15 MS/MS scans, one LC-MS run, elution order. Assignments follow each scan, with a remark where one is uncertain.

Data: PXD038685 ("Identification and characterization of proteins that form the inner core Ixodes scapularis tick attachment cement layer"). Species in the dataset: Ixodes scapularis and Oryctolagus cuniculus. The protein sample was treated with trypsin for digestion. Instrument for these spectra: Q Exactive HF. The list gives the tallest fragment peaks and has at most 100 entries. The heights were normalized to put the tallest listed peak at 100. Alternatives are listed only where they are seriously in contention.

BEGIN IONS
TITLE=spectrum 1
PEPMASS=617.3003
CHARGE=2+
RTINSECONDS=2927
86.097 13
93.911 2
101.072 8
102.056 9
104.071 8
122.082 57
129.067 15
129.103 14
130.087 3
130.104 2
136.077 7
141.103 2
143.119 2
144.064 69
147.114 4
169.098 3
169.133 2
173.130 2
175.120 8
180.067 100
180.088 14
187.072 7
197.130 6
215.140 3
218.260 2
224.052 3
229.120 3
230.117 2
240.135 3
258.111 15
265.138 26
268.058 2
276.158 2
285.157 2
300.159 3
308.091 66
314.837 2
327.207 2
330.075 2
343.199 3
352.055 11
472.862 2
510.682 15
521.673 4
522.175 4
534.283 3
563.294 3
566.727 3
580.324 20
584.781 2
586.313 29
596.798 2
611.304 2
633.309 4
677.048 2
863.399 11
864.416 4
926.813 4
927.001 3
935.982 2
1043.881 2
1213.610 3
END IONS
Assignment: AGELTEEEVEK
Reliability: more likely than not, 80%
Alternatives: something else, less likely, 20%
Fragment annotation:
258.111  b3
129.067  b2
129.103  y1-H2O
86.097  immonium L/I
863.399  y7
102.056  immonium E
101.072  a2
147.114  y1
633.309  y5
130.087  y1-NH3
230.117  a3
276.158  y2

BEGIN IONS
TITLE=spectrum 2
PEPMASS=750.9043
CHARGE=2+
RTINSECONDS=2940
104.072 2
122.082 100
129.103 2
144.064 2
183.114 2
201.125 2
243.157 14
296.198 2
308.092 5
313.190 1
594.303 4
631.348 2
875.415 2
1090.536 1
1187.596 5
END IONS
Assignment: unidentified

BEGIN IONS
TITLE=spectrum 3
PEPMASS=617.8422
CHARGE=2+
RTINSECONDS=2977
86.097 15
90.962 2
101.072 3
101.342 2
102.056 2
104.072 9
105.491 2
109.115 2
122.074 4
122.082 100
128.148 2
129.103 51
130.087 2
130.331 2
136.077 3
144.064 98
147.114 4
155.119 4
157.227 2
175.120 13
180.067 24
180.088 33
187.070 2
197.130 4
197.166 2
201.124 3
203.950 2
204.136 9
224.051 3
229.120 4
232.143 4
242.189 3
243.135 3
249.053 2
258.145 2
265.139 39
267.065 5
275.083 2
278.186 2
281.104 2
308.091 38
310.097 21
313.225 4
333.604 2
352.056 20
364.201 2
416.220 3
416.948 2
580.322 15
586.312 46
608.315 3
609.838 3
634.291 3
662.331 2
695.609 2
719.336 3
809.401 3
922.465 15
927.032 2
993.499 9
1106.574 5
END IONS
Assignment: KLAPTYEEVGK
Reliability: more likely than not, 80%
Alternatives: something else, less likely, 20%
Fragment annotation:
129.103  y1-H2O
922.465  y8
86.097  immonium L/I
204.136  y2
993.499  y9
1106.574  y10
147.114  y1
313.225  b3
136.077  immonium Y
242.189  b2
130.087  y1-NH3
102.056  immonium E

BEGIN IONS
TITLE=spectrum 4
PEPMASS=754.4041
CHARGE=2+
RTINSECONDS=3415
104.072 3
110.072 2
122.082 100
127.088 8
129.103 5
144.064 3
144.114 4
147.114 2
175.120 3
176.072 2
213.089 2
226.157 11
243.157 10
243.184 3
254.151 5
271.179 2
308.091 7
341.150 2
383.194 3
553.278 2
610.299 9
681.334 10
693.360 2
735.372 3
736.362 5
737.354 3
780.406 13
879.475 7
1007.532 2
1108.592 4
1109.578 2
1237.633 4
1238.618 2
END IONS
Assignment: unidentified

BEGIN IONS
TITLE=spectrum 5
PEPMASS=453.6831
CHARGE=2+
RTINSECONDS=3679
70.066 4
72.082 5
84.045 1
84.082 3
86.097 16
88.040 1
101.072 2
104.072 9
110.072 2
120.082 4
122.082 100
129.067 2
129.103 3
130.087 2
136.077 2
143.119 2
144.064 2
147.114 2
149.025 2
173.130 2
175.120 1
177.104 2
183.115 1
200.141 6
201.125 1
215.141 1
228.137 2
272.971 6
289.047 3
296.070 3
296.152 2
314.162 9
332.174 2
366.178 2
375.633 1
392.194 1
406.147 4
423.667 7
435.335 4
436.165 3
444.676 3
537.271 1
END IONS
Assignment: no confident match

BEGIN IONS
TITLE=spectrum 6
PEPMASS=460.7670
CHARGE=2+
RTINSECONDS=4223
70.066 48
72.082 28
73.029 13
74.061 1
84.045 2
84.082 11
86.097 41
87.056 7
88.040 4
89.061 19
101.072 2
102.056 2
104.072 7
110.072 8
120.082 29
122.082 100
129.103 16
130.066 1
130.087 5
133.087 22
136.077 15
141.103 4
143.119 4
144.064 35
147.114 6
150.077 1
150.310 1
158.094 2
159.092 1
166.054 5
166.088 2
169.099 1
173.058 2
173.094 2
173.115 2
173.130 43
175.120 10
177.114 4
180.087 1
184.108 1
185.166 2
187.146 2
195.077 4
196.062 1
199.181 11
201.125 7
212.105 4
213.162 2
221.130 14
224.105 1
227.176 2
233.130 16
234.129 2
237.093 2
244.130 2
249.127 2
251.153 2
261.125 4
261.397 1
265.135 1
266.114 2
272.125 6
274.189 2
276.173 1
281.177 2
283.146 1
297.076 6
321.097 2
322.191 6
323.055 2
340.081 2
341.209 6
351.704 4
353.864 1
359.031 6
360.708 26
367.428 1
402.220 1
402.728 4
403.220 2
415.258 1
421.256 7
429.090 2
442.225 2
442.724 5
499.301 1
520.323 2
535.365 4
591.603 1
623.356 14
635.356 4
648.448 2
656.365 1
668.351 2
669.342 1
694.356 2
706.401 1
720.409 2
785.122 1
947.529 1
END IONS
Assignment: not identified

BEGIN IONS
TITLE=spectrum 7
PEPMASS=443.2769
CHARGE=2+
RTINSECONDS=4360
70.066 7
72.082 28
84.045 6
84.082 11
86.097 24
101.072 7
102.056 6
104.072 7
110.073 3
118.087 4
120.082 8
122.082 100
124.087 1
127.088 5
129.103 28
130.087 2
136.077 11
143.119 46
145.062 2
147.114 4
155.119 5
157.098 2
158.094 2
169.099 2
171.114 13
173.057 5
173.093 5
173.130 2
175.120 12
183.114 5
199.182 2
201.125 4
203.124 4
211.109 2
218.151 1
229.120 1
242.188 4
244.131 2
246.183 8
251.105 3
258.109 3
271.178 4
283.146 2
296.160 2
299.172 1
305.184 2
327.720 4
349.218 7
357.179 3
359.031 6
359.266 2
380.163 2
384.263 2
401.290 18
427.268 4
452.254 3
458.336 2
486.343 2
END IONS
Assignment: AVQEVLKV
Reliability: more likely than not, 70%
Alternatives: something else, less likely, 30%
Fragment annotation:
143.119  a2
72.082  immonium V
86.097  immonium L/I
171.114  b2
84.082  immonium K-NH3
246.183  y2
349.218  y6-H2O^2
101.072  immonium Q
102.056  immonium E
84.045  immonium E-H2O
271.178  a3
118.087  y1
357.179  VQE internal
359.266  y3
458.336  y4
299.172  b3

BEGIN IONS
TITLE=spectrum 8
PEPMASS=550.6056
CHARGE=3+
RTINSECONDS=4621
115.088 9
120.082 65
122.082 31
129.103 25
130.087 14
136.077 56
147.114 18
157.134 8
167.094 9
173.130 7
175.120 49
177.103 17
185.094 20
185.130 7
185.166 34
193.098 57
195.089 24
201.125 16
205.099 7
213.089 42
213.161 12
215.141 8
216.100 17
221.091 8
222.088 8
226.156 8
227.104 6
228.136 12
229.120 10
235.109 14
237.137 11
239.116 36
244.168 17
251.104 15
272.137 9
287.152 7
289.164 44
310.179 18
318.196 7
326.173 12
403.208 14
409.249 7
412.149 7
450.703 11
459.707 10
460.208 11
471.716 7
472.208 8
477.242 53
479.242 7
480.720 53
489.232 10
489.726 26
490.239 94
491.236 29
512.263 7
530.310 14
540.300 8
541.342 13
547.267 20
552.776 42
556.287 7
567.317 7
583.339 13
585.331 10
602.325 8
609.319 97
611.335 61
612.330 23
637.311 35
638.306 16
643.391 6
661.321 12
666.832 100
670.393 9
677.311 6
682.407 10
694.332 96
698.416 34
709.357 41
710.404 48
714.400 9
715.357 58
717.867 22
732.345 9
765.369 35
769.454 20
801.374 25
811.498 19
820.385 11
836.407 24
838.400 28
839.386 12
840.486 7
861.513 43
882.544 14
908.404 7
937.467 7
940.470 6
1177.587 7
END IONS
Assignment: GYPDIFRPGGTGPC[+57.0215]R
Reliability: highly likely, 95%
Alternatives: none
Fragment annotation:
666.832  y12^2
609.319  y11^2
120.082  immonium F
715.357  y13^2
193.098  a2
136.077  immonium Y
477.242  y13^3
175.120  y1
552.776  y10^2
801.374  y8
216.100  GGT internal
326.173  PDI internal
489.232  y4
221.091  b2
479.242  y9^2
Further peaks fit a co-eluting peptide: LVDKELIAAGFSNNR, charge 3, m/z 549.64; its peaks: b2 213.161, y2 289.164, y3 403.208, y4 490.239, b5 585.331, y5 637.311, y6 694.332, b6 698.416, y7 765.369, b7 811.498, y8 836.407

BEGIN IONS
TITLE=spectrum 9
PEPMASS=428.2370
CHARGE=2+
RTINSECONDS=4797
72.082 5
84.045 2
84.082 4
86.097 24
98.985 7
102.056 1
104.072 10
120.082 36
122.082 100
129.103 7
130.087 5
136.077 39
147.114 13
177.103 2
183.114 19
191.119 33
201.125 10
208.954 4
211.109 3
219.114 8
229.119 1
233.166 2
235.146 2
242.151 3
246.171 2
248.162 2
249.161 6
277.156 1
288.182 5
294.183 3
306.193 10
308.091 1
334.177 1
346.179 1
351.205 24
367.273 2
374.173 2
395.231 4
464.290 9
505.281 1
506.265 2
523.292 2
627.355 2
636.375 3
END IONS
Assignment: EVYLGFK
Reliability: highly likely, 90%
Alternatives: none
Fragment annotation:
136.077  immonium Y
120.082  immonium F
86.097  immonium L/I
351.205  y3
147.114  y1
201.125  a2
464.290  y4
129.103  y1-H2O
130.087  y1-NH3
72.082  immonium V
84.082  immonium K-NH3
294.183  y2
211.109  b2-H2O
84.045  immonium E-H2O
374.173  b3-H2O
627.355  y5
277.156  y2-NH3
102.056  a1
334.177  y3-NH3
229.119  b2

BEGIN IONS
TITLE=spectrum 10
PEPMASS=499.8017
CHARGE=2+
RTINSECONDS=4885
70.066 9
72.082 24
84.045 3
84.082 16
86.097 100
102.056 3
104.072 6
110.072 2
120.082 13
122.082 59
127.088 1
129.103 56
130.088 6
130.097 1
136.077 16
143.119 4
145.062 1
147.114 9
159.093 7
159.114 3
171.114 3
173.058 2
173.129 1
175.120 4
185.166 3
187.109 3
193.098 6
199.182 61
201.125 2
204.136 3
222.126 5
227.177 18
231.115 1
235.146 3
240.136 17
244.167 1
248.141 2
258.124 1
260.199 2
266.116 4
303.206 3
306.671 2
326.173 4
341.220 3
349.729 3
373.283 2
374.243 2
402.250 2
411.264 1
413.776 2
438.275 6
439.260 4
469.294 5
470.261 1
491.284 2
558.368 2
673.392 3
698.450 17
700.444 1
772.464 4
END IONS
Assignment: none found

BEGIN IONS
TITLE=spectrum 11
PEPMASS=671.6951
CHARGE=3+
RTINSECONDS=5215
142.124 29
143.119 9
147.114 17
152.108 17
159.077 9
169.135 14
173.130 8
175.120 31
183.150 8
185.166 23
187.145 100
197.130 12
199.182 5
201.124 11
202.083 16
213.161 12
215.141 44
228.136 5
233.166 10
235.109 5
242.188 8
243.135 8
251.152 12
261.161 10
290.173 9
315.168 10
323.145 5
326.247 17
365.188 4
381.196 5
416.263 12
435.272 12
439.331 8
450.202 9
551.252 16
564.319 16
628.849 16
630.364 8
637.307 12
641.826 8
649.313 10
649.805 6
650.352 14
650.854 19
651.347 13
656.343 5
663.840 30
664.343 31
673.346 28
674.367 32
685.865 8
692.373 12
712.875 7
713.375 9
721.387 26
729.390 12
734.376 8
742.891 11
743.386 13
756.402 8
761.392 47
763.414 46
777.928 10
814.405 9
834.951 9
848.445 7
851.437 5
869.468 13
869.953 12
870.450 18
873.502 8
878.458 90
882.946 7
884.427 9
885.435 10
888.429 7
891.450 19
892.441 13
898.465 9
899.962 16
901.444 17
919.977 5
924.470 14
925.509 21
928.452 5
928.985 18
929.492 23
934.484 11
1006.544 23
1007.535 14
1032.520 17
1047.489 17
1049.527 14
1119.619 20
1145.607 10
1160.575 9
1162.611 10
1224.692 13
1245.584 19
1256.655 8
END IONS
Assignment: unknown

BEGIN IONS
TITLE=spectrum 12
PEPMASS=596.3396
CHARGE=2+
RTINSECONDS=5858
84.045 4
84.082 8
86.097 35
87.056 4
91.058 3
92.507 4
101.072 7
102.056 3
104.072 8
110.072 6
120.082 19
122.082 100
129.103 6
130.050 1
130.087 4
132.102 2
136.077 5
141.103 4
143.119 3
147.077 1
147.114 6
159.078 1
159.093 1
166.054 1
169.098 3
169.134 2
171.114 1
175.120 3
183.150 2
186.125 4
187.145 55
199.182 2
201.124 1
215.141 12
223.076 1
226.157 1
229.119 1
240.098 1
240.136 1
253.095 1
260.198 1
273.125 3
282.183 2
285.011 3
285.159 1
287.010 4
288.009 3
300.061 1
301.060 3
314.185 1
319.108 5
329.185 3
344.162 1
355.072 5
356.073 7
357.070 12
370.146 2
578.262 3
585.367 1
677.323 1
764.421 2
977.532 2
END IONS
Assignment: TLNVEEFVIK
Reliability: about even, 60%
Alternatives: something else, about even, 40%
Fragment annotation:
187.145  a2
86.097  immonium L/I
120.082  immonium F
215.141  b2
84.082  immonium K-NH3
147.114  y1
129.103  y1-H2O
87.056  immonium N
84.045  immonium E-H2O
130.087  y1-NH3
329.185  b3
102.056  immonium E
977.532  y8
764.421  y6
260.198  y2

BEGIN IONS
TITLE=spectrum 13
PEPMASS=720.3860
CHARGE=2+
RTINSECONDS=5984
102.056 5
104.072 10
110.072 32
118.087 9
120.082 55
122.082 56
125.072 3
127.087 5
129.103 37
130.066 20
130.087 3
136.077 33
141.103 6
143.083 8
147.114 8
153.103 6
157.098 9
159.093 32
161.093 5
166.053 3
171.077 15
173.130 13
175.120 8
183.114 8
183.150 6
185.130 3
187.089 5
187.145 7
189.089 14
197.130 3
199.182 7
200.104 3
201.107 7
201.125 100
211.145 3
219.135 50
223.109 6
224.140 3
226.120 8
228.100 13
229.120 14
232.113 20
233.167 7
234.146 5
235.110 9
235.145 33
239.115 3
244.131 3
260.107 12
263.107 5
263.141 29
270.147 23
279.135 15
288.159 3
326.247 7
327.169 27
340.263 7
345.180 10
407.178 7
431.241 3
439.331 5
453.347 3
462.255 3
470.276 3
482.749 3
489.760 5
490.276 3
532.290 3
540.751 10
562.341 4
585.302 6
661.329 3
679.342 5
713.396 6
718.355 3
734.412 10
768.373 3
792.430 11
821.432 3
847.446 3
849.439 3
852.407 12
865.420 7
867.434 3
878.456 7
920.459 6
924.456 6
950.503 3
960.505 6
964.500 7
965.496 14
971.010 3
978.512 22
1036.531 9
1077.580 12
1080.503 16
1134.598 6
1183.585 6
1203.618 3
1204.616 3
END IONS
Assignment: not identified

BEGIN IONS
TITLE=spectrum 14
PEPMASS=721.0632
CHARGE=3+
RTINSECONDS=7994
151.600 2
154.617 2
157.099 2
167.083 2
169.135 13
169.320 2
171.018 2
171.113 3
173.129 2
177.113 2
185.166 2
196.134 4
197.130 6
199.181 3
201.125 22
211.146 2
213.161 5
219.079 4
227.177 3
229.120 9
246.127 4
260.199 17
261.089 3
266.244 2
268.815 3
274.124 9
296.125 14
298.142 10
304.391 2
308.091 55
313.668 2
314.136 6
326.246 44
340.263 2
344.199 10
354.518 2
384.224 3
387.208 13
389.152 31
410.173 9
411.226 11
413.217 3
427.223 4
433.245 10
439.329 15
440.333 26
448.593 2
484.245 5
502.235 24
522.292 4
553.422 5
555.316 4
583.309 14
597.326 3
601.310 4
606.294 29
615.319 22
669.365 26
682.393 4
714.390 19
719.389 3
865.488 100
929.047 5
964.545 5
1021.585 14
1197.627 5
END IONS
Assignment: none found

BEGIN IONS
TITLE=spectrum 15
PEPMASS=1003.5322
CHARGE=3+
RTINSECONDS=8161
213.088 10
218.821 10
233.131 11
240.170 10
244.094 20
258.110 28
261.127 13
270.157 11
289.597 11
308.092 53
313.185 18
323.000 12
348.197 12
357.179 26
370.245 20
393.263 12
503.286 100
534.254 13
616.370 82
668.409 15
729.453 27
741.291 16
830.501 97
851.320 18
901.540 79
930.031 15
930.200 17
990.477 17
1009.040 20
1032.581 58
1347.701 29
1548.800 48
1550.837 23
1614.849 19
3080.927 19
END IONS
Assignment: ADAIYVVFDPSKLEIGEEMATLLDQLK
Reliability: highly likely, 90%
Alternatives: none
Fragment annotation:
503.286  y4
830.501  y7
616.370  y5
901.540  y8
1032.581  y9
1548.800  b14
1347.701  y12
258.110  b3
729.453  y6
357.179  LDQ internal
370.245  y3-H2O
244.094  DQ internal
534.254  b5
348.197  AIY internal
213.088  DP internal